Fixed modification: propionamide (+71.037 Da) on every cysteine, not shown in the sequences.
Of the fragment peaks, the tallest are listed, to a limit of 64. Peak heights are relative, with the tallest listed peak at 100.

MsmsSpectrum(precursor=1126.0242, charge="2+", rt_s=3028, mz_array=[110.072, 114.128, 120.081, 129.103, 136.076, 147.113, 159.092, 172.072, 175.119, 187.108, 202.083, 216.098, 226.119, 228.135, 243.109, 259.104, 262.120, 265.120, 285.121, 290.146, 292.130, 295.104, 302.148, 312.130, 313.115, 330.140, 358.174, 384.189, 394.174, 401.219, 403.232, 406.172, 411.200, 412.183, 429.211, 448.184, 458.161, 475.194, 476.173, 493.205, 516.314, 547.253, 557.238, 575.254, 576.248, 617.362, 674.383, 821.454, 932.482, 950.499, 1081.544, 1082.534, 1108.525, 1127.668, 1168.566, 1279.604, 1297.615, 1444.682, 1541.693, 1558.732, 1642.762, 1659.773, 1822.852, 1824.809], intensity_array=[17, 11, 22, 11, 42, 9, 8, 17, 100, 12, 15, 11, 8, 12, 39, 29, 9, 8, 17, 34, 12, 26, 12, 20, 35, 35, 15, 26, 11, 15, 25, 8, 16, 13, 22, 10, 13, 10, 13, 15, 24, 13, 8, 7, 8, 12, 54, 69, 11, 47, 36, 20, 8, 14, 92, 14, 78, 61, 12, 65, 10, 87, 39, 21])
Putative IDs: {"VSNGAYTNFESMEFGTLIDR": "99%"}
Chemical formula: C98H147N25O34S; Cleavages seen: 17 of 19; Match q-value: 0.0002
Annotation: 175.119 [y1], 1168.566 [y10], 1659.773 [y14], 1297.615 [y11], 821.454 [y7], 1558.732 [y13], 1444.682 [y12], 674.383 [y6], 950.499 [y8], 136.076 [immonium Y], 1822.852 [y15], 243.109 [internal NGA], 1081.544 [y9], 330.140 [internal SNGA], 290.146 [y2], 259.104 [internal SNG], 403.232 [y3], 516.314 [y4], 429.211 [b5], 120.081 [immonium F], 172.072 [internal NG], 411.200 [b5-H2O], 202.083 [internal SN], 401.219 [a5], 358.174 [b4], 1279.604 [y11-H2O], 412.183 [b5-NH3], 617.362 [y5], 187.108 [b2], 1541.693 [y13-NH3], 292.130 [internal GAY], 932.482 [y8-H2O], 216.098 [internal TN], 1642.762 [y14-NH3], 262.120 [internal NF], 265.120 [internal YT], 406.172 [internal NGAY], 575.254 [b6-NH3]

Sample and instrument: Digested with trypsin. MS/MS acquired on Q Exactive.